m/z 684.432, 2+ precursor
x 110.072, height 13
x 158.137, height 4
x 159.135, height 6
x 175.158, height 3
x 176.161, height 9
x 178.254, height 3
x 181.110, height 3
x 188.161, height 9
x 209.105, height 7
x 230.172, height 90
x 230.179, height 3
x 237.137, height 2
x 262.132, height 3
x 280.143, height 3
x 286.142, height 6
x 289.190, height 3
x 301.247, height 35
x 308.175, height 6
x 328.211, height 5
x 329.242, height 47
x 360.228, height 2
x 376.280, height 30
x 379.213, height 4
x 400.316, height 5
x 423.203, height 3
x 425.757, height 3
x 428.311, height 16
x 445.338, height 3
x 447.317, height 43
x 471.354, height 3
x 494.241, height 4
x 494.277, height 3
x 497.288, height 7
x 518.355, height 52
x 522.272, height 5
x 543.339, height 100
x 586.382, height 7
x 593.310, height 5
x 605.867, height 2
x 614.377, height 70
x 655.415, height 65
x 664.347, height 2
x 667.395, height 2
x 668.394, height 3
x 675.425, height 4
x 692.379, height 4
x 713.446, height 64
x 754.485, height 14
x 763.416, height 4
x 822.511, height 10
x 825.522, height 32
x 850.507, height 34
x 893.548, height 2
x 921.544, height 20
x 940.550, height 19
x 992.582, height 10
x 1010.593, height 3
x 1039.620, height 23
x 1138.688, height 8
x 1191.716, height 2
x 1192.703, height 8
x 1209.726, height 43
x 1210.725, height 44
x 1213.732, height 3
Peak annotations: H immonium 110.072, internal HA-CO 181.110, internal HA 209.105, tag ion 230.172, internal VH 237.137, internal HAA 280.143, internal VDA 286.142, a1 301.247, internal AVH 308.175, y4 2+ 328.211, b1 329.242, y1 376.280, internal AVHA 379.213, a2 400.316, internal DAVH 423.203, b6 2+ 425.757, b2 428.311, y2 447.317, y3 518.355, b3 543.339, a4 586.382, b4 614.377, y4 655.415, parent-H2O 2+ 675.425, b5 713.446, y5 754.485, a6 822.511, y6 825.522, b6 850.507, a7 893.548, b7 921.544, y7 940.550, b8 992.582, y8 1039.620
Shortlist:
1) [+229.1629]-VVDAVHAAK[+229.1629], 0.99
PTMs: a TMT 6/10/11-plex tag on the N-terminus and a TMT 6/10/11-plex tag on K9
Monoisotopic mass: 1366.8338 Da
Bond coverage: 8 of 8
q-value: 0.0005
Protein match: 60 kDa chaperonin (Dhaf_0735, B8FW13)
Species: Desulfitobacterium hafniense
Measured neutral mass: 1366.849 Da
Order taken from the database: none

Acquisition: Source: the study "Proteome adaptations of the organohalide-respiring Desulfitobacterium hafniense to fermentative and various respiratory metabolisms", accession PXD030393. Material from Desulfitobacterium hafniense DCB-2 was analysed. Experimental condition: strain: DCB-2; material: cells; extract: OFF-Gel peptide fraction; fraction: 09. Digestion: trypsin. Fragmentation was carried out by HCD, with Orbitrap Fusion Lumos as the instrument.